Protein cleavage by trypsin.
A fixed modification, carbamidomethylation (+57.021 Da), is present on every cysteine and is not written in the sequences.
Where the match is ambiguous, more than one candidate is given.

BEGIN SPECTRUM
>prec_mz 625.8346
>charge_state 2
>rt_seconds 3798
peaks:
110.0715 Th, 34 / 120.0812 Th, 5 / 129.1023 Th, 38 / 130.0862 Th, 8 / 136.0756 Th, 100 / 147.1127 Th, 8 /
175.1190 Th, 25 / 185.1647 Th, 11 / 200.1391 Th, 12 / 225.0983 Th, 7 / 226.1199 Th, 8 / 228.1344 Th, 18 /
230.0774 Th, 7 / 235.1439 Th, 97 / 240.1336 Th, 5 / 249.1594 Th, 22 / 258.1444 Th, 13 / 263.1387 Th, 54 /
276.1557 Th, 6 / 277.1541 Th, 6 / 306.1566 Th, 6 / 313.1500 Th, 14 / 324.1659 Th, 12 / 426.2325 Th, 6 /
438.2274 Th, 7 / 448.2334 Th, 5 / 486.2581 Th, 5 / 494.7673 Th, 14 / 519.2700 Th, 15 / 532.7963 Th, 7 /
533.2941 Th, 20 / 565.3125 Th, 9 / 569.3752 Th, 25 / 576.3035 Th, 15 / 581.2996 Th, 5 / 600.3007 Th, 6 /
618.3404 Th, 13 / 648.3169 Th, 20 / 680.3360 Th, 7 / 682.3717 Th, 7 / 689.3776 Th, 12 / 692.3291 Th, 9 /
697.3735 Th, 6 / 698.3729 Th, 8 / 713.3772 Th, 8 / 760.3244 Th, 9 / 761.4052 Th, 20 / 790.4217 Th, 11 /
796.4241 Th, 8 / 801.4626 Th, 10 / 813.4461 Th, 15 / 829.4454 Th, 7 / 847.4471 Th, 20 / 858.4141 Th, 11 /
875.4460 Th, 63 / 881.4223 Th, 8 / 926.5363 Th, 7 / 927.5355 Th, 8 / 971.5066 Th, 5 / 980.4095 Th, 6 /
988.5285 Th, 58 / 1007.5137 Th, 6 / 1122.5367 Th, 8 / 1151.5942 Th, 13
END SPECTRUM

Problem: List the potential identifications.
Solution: VYINLDKET[+27.9949]K
Probability: 0.90
Could also be: -

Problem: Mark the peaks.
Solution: [(147.1127, "y1"), (276.1557, "y2"), (533.2941, "y4"), (648.3169, "y5"), (761.4052, "y6"), (875.4460, "y7"), (438.2274, "y7^2+"), (988.5285, "y8"), (494.7673, "y8^2+"), (1151.5942, "y9"), (576.3035, "y9^2+"), (263.1387, "b2"), (129.1023, "y1-H2O"), (130.0862, "y1-NH3"), (258.1444, "y2-H2O"), (858.4141, "y7-NH3"), (971.5066, "y8-NH3"), (486.2581, "y8-NH3^2+"), (829.4454, "b7-NH3"), (235.1439, "a2"), (200.1391, "internal IN-CO"), (228.1344, "internal IN"), (249.1594, "internal YI-CO"), (277.1541, "internal YI"), (136.0756, "imm. Y")]

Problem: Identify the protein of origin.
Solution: NADH dehydrogenase [ubiquinone] iron-sulfur protein 6, mitochondrial (Ndufs6, P52503), residues 91 to 100.

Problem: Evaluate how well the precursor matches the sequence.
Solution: The deviation from the calculated m/z of 625.8350 is -0.6 ppm.